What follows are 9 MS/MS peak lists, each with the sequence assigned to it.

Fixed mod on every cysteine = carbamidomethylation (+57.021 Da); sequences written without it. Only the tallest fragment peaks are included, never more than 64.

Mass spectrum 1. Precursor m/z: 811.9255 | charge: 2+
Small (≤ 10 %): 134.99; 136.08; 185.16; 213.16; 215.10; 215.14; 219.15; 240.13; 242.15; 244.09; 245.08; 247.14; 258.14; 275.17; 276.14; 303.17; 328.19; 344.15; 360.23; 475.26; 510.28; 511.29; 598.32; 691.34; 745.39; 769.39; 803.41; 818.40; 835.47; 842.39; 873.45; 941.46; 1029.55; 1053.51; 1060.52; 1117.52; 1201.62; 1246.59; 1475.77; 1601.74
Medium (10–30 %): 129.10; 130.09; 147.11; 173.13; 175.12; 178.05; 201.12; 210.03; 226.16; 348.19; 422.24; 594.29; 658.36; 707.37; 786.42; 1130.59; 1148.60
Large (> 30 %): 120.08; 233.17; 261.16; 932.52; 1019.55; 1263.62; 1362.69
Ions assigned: 120.08 (imm. F), 129.10 (y1-H2O), 130.09 (y1-NH3), 147.11 (y1), 185.16 (int LV-CO), 213.16 (int LV), 215.10 (int VD), 226.16 (int PK), 233.17 (a2), 245.08 (int DE), 258.14 (y2-NH3), 261.16 (b2), 275.17 (y2), 276.14 (int FQ), 328.19 (int LVD), 344.15 (int VDE), 360.23 (b3), 422.24 (y3), 475.26 (b4), 510.28 (y9²⁺), 511.29 (int PKIGD), 594.29 (y5), 658.36 (int PKIGDF), 707.37 (y6), 803.41 (parent-NH3²⁺), 835.47 (y7), 932.52 (y8), 1019.55 (y9), 1029.55 (b9), 1130.59 (y10-H2O), 1148.60 (y10), 1201.62 (b11), 1246.59 (y11-NH3), 1263.62 (y11), 1362.69 (y12), 1475.77 (y13)
Suggested sequence: FLVDESPKIGDFQK
Posterior probability: 99%
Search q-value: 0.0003

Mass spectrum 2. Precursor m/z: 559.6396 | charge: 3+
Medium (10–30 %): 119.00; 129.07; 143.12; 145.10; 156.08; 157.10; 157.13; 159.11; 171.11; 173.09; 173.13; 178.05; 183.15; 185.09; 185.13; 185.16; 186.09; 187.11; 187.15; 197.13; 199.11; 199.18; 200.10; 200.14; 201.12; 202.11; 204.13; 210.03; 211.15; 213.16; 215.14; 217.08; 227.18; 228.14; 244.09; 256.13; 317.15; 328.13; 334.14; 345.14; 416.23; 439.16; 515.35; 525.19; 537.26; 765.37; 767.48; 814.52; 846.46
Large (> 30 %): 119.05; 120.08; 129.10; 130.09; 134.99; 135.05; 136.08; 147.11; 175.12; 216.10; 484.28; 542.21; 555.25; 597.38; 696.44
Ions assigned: 156.08 (y1), 328.13 (y3), 439.16 (y4-NH3), 484.28 (b4), 555.25 (y5), 597.38 (b5), 696.44 (b6), 767.48 (b7)
Suggested sequence: RIVDLVAQQVVQDGH
Posterior probability: 99%
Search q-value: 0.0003

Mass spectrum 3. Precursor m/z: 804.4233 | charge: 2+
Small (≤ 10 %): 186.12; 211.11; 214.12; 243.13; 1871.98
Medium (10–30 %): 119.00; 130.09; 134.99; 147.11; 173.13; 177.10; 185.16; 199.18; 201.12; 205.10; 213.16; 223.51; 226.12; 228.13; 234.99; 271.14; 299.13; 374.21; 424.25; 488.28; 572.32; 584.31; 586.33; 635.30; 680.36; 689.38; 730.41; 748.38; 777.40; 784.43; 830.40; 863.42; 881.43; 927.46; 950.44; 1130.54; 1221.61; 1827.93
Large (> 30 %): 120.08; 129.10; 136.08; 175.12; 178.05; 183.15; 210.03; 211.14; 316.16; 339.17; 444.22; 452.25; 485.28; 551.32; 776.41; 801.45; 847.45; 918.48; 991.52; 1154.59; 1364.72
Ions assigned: 120.08 (imm. F), 129.10 (y1-H2O), 130.09 (y1-NH3), 147.11 (y1), 584.31 (b11-H2O²⁺), 635.30 (y5), 748.38 (y6), 863.42 (y7), 950.44 (y8)
Suggested sequence: AIRGFLSDLPDFEK
Posterior probability: 85%
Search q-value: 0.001

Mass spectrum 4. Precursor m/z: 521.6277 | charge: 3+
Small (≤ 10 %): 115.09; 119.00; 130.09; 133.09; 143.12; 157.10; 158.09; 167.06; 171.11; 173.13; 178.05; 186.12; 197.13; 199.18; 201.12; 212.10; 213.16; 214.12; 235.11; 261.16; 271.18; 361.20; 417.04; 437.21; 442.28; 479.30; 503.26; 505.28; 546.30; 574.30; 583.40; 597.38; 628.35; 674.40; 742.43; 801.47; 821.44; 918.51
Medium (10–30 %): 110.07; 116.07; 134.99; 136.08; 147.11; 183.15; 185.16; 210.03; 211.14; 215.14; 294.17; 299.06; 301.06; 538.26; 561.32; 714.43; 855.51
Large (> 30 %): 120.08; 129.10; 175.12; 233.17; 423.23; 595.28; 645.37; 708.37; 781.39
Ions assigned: 120.08 (imm. F), 129.10 (int VG-CO), 143.12 (int IG-CO), 157.10 (int VG), 158.09 (y1-NH3), 171.11 (int IG), 175.12 (y1), 186.12 (int NV-CO), 211.14 (b2-NH3), 214.12 (int NV), 423.23 (y3), 538.26 (y4), 595.28 (y5), 628.35 (b6-NH3), 645.37 (b6), 708.37 (y6), 714.43 (a7), 742.43 (b7), 821.44 (y7), 855.51 (b8), 918.51 (y8)
Suggested sequence: VKNVGFPIIGDTFR
Posterior probability: 98%
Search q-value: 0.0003

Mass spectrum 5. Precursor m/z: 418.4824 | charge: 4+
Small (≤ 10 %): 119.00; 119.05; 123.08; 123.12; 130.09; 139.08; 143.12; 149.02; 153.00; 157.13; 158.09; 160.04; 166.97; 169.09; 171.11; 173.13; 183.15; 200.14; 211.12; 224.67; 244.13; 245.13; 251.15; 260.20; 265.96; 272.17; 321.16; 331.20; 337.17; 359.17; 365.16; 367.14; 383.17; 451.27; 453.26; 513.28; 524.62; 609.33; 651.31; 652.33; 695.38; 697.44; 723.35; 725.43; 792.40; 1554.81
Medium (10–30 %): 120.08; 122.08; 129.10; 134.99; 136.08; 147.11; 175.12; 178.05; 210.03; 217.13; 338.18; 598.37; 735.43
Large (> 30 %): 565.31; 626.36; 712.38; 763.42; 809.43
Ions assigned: 120.08 (imm. F), 136.08 (imm. Y), 143.12 (a2), 158.09 (y1-NH3), 171.11 (b2), 175.12 (y1), 321.16 (y2-NH3), 338.18 (y2), 359.17 (int PFN), 451.27 (y3), 524.62 (y13³⁺), 565.31 (y4), 697.44 (a7), 712.38 (y5), 725.43 (b7), 792.40 (y6-NH3), 809.43 (y6), 1554.81 (y13-NH3)
Suggested sequence: VARPTSLHPFNIYR
Posterior probability: 99%
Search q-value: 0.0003

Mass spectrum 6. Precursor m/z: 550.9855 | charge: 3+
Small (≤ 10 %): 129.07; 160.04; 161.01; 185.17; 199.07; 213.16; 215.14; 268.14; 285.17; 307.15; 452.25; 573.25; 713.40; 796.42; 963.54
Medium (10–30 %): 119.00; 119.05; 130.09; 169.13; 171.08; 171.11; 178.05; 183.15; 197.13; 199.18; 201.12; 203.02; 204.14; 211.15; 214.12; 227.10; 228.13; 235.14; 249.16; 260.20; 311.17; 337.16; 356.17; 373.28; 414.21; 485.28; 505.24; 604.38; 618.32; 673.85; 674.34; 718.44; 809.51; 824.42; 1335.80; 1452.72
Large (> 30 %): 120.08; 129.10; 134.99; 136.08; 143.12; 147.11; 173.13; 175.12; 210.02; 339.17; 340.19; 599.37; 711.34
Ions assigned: 129.10 (y1-H2O), 130.09 (y1-NH3), 147.11 (y1), 199.07 (b2-H2O), 260.20 (y2), 340.19 (int LPE), 356.17 (b6-H2O²⁺), 373.28 (y3), 414.21 (int EQR), 573.25 (b5), 599.37 (y5), 711.34 (b6-H2O), 809.51 (y7), 824.42 (b7-H2O), 1335.80 (y11)
Suggested sequence: ESVEQRLPLPEILK
Posterior probability: 99%
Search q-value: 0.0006

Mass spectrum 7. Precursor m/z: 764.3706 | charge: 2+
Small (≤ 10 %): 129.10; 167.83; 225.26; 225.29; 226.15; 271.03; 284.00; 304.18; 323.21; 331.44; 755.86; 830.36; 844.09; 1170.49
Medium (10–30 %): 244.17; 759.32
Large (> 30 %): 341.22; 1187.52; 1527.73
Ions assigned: 129.10 (y1-H2O), 226.15 (y2-H2O), 244.17 (y2), 323.21 (y3-H2O), 341.22 (y3), 755.86 (parent-NH3²⁺), 759.32 (b7), 830.36 (b8), 1170.49 (b11-NH3), 1187.52 (b11), 1527.73 (parent)
Suggested sequence: RGNVCGDAKNDPPK
Posterior probability: 90%
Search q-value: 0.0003

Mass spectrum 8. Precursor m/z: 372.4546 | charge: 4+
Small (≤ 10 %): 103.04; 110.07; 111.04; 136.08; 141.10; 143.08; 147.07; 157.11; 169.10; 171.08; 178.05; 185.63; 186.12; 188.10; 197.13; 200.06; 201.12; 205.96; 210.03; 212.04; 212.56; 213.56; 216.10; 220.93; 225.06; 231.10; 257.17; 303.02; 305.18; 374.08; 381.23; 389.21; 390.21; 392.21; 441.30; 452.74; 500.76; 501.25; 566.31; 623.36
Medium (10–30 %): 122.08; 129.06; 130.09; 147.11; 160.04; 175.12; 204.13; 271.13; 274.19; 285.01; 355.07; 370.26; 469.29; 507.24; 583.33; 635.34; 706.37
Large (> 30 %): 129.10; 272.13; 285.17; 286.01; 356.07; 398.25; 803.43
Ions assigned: 129.10 (y1-H2O), 130.09 (y1-NH3), 141.10 (int PA-CO), 147.11 (y1), 169.10 (int PA), 186.12 (y2-H2O), 188.10 (int NT-CO), 204.13 (y2), 216.10 (int NT), 257.17 (a2), 285.17 (b2), 305.18 (y3), 370.26 (a3), 381.23 (b3-NH3), 392.21 (y4), 398.25 (b3), 441.30 (a4), 452.74 (y9²⁺), 469.29 (b4), 500.76 (y10-H2O²⁺), 501.25 (y10-NH3²⁺), 507.24 (y5), 566.31 (b5-NH3), 583.33 (b5), 635.34 (y6), 706.37 (y7), 803.43 (y8)
Suggested sequence: RQLANTPAKDSTGK
Posterior probability: 99%
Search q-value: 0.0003

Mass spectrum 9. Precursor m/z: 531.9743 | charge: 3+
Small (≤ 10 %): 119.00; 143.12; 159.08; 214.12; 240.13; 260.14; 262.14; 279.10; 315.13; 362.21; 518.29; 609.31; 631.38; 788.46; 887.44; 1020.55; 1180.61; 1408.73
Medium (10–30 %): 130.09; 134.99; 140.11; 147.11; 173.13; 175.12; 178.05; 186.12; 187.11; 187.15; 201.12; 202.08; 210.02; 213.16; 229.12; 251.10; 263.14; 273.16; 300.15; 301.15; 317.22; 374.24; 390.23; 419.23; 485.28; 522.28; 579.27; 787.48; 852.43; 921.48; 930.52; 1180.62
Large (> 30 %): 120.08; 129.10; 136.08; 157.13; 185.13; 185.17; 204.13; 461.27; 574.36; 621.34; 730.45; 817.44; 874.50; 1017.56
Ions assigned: 129.10 (y1-H2O), 130.09 (y1-NH3), 136.08 (imm. Y), 147.11 (y1), 186.12 (y2-H2O), 187.11 (y2-NH3), 202.08 (int SGG), 204.13 (y2), 214.12 (int GGV), 260.14 (b2), 301.15 (int VSGG), 317.22 (y3), 362.21 (int YVV), 374.24 (y4), 461.27 (y5), 522.28 (b4), 574.36 (y6), 621.34 (b5), 730.45 (y8), 787.48 (y9), 874.50 (y10), 921.48 (b9), 1020.55 (b10)
Suggested sequence: MKYVVVSGGVISGIGK
Posterior probability: 99%
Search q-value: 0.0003

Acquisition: The study covers Chlamydomonas reinhardtii and Saccharomyces cerevisiae. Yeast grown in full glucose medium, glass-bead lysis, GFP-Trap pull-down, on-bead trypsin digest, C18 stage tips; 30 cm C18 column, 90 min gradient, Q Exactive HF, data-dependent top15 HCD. Digestion enzyme: trypsin. MS/MS acquired on Q Exactive HF. Multiply charged fragments may be listed at their singly charged m/z, since the data were charge-deconvoluted.